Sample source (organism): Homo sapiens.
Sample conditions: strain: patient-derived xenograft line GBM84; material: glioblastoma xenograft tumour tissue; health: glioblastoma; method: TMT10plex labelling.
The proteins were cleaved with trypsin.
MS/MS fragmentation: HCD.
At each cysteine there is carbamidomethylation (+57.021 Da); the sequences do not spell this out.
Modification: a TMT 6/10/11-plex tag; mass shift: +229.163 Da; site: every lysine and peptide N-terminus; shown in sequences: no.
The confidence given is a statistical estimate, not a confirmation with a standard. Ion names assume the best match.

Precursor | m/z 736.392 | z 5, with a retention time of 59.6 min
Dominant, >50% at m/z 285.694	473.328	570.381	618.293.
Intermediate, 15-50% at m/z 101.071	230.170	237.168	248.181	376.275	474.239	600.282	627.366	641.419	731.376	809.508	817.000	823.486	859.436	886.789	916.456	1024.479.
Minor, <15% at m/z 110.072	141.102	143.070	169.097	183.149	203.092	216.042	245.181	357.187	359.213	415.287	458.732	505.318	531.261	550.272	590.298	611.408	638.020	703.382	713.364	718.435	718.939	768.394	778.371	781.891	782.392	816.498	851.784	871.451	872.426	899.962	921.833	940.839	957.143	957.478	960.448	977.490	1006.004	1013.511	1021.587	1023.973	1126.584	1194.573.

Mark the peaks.
376.275 y1 +K, 473.328 y2 +P, 237.168 y2++, 570.381 y3 +P, 285.694 y3++, 641.419 y4 +A, 809.508 y6 +PA, 1021.587 y8 +PD, 718.435 y10++ +GK, 816.498 y12++ +PV, 359.213 b1 +E, 474.239 b2 +D, 531.261 b3 +G, 618.293 b4 +S, 731.376 b5 +L, 859.436 b6 +Q, 916.456 b7 +G, 1013.511 b8 +P, 1126.584 b9 +I, 781.891 b13++, 1023.973 b16++ +IY[Phospho]Q, 957.143 b22+++, 600.282 b4-H2O, 713.364 b5-H2O, 590.298 a4, 703.382 a5, 141.102 int. PA-CO, 169.097 int. PA, 415.287 int. GK, 611.408 int. PVGK, 627.366 int. GKPD, 823.486 int. PVGKPD, 101.071 imm. Q, 110.072 imm. H, 216.042 imm. Y(ph), 230.170 tag ion, 718.939 y10++ isotope, 782.392 b13++ isotope, 817.000 y12++ isotope, 957.478 b22+++ isotope

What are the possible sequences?
* EDGSLQGPIGNQHIY[Phospho]QPVGKPDPAAPPK [99%]